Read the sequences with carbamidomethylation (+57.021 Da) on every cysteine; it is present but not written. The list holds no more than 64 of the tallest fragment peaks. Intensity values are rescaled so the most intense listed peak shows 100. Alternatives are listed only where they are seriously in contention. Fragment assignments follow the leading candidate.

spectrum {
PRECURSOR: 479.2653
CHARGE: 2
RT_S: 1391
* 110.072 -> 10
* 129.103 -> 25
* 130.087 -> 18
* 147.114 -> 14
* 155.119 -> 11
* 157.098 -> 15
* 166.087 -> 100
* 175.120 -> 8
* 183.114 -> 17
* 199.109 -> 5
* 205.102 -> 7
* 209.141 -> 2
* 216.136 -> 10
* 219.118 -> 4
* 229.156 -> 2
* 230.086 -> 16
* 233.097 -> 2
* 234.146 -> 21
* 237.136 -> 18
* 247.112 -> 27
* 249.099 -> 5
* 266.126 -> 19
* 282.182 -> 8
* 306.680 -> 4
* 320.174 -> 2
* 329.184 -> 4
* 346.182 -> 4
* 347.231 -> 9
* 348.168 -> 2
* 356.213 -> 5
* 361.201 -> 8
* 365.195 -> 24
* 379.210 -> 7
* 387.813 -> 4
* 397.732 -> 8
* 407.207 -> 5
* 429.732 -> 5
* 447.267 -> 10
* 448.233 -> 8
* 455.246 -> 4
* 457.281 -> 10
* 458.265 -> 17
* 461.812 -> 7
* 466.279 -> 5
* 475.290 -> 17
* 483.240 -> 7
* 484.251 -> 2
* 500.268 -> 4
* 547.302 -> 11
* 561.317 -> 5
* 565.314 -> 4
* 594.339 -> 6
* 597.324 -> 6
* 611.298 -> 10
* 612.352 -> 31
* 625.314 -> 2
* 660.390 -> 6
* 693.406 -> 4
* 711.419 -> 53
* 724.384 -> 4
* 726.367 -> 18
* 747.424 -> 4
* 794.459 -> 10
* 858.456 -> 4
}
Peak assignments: 147.114 -> y1 +K | 234.146 -> y2 +S | 347.231 -> y3 +L | 475.290 -> y4 +Q | 612.352 -> y5 +H | 306.680 -> y5^2 | 711.419 -> y6 +V | 356.213 -> y6^2 | 858.456 -> y7 +M[Oxidation] | 429.732 -> y7^2 | 247.112 -> b2 +VM[Oxidation] | 346.182 -> b3 +V | 483.240 -> b4 +H | 611.298 -> b5 +Q | 724.384 -> b6 +L | 129.103 -> y1-H2O | 130.087 -> y1-NH3 | 216.136 -> y2-H2O | 457.281 -> y4-H2O | 458.265 -> y4-NH3 | 594.339 -> y5-H2O | 693.406 -> y6-H2O | 794.459 -> y7-CH4SO | 397.732 -> y7-CH4SO^2 | 183.114 -> b2-CH4SO | 282.182 -> b3-CH4SO | 547.302 -> b5-CH4SO | 660.390 -> b6-CH4SO | 747.424 -> b7-CH4SO | 219.118 -> a2 | 455.246 -> a4 | 447.267 -> prec-CH4SO^2 | 209.141 -> internal VH-CO | 237.136 -> internal VH | 266.126 -> internal HQ | 329.184 -> internal QLS | 365.195 -> internal VHQ | 379.210 -> internal HQL | 110.072 -> H immonium
Best candidate: VM[Oxidation]VHQLSK 99%
Elemental formula: C41H72N12O12S
Calculated mass: 956.5113 Da
Bond coverage: 7 of 7
Organism: Homo sapiens
Precursor neutral mass: 956.516 Da

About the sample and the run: The sample derives from Homo sapiens. Ion dissociation was performed by HCD.